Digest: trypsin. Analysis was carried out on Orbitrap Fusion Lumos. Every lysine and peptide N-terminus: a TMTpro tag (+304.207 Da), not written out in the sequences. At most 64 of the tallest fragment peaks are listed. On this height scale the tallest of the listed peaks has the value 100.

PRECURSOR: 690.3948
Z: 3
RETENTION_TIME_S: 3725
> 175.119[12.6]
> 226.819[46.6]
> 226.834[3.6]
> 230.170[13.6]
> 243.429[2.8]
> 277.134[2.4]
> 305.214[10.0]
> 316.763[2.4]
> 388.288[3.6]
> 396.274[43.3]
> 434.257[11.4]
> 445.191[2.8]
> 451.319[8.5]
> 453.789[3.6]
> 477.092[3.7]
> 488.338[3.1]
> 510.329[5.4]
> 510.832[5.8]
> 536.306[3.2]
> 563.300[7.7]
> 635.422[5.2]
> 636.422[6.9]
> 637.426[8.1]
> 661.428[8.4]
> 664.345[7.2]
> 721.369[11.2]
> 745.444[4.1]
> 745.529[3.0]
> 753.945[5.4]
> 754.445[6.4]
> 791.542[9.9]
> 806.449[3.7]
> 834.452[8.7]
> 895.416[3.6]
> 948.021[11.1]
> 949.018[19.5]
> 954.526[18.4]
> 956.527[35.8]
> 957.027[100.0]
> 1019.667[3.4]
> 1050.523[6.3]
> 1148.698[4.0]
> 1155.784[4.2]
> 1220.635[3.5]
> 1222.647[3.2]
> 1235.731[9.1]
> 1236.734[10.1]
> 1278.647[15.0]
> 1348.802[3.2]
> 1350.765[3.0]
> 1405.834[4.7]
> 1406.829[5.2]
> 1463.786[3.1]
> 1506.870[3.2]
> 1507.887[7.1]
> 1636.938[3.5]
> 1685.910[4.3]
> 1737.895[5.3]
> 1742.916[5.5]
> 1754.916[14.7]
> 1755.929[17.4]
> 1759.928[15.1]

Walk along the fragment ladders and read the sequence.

The precursor's neutral mass is 2068.163 Da, given m/z 690.3948 and charge 3+.

Reading the y ions from the C-terminus, with water plus a proton (19.018) as the start:
y1 175.119: +156.101 = R
y? 791.542: +616.423 = unidentified residues
y? 1148.698: +357.156 = unidentified residues
y? 1235.731: +87.033 = S
y? 1348.802: +113.071 = L/I
y? 1405.834: +57.032 = G
y? 1506.870: +101.036 = T
Remainder from the last y ion to MH+: 562.30 = possibly E + E, after taking off the terminal +304.21

Starting from a proton (1.007), the b series reads from the N-terminus:
b1 434.257: +433.250 = E with the terminal +304.21
b2 563.300: +129.043 = E
b3 664.345: +101.045 = T
b4 721.369: +57.024 = G
b5 834.452: +113.083 = L/I
b7 1050.523: +216.071 = a gap that may be D + T, or E + S (this step gives no order)
b9 1278.647: +228.124 = a gap that may be D + L/I, or E + V (this step gives no order)

Given the precursor mass, the b ion at 1050.523 and the y ion at 1148.698 break bonds that are 129.04 apart: E

So far the sequence reads EETGLSE{228.124}{616.423}R, with masses in place of the unread parts. Any L could be I.

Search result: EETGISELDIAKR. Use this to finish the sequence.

Gap 228.124 -> LD (228.111)
Gap 616.423 -> IAK[TMTpro] (616.423)
Total: 2068.166 Da calculated, 2068.163 Da from the precursor.

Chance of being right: 0.99
What each peak is:
175.119: y1 +R
791.542: y4 +IAK
396.274: y4^2
453.789: y5^2 +D
510.329: y6^2 +L
1148.698: y7 +E
1235.731: y8 +S
1348.802: y9 +I
1405.834: y10 +G
1506.870: y11 +T
753.945: y11^2
434.257: b1 +E
563.300: b2 +E
664.345: b3 +T
721.369: b4 +G
834.452: b5 +I
1050.523: b7 +SE
1278.647: b9 +LD
661.428: y3-NH3
445.191: int(SELD)
305.214: cleaved tag
510.832: y6^2 iso1
754.445: y11^2 iso1
1236.734: y8 iso1
1406.829: y10 iso1